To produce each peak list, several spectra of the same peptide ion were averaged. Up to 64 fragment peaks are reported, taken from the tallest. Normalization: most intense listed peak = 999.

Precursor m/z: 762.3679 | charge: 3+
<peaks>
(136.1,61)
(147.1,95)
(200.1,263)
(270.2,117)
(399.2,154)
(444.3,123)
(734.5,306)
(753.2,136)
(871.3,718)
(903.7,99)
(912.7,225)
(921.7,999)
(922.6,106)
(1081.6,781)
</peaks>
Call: TDNITSVEENTPLHSDNTIGK (confidence 90%)
Calculated mass: 2284.0819 Da | Explained intensity: 84% | Order not shown by the fragments: T1-I4, T5-T11, P12-H14, S15-G20
Annotation:
  147.1 y1
  200.1 b2-NH3
  444.3 b4
  734.5 y7
  871.3 y16++ or y8
  912.7 y17-H2O++
  921.7 y17++
  1081.6 y10

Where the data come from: The sample originates from Zea mays. Fragmentation was done with HCD. MS2 resolution: low (0.5 m/z tolerance).